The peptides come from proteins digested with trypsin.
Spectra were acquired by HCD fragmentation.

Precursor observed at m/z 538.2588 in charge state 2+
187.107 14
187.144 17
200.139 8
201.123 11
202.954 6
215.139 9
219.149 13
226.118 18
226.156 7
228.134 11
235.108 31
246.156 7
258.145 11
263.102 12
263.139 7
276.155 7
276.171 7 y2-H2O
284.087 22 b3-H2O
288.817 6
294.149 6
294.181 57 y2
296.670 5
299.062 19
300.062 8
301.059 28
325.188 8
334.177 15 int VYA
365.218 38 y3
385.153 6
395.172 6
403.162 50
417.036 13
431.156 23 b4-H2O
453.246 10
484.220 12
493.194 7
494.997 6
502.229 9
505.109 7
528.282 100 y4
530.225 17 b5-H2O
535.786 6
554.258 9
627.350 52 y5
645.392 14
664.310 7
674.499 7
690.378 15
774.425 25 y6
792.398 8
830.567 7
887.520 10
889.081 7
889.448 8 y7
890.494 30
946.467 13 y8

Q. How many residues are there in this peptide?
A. Its length is 9 residues.

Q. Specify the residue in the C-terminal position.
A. The residue is lysine (K).

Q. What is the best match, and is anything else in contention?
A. {"EGDFVYAFK": 0.99}

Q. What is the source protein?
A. Chlorobiumquinone synthase BchC related protein (CT1197, Q8KD57), residues 85 to 93.

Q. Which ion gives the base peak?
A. Peak m/z 528.282 -> y4: the last 4 residues (YAFK), charge 1+.